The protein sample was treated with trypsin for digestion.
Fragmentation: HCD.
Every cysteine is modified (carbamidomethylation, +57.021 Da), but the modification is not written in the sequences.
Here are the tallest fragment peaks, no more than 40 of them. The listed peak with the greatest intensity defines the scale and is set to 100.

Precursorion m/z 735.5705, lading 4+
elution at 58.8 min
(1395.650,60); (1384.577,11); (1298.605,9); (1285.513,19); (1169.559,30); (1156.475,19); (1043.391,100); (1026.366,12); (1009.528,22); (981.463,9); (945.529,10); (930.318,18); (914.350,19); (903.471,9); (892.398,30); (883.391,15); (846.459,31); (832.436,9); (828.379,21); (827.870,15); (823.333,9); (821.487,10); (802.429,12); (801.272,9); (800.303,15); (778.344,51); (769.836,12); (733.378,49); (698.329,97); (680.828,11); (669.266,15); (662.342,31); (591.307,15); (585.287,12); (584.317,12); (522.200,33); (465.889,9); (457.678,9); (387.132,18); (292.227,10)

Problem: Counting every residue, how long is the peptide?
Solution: Its length is 23 residues.

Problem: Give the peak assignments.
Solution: y4 (591.307), y5 (662.342), y6 (733.378), y7 (846.459), y8 (1009.528), y9 (1169.559), y9(2+) (585.287), y10 (1298.605), y11 (1395.650), y11(2+) (698.329), y11(3+) (465.889), y12(2+) (778.344), y13(2+) (827.870), y14(2+) (892.398), b5 (669.266), b6 (800.303), b7 (914.350), b7(2+) (457.678), b8 (1043.391), b8(2+) (522.200), b9 (1156.475), b10 (1285.513), b11 (1384.577), y12-NH3(2+) (769.836), y14-H2O(2+) (883.391), b8-NH3 (1026.366), int. CPE (387.132)

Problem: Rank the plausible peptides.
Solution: ICEHEMNEIEVCPECYLAACQKR
How sure: 99%
Lower-ranked matches: none close

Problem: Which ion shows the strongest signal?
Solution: The ion at m/z 1043.391 is b8, corresponding to the first 8 residues (ICEHEMNE), charge 1+.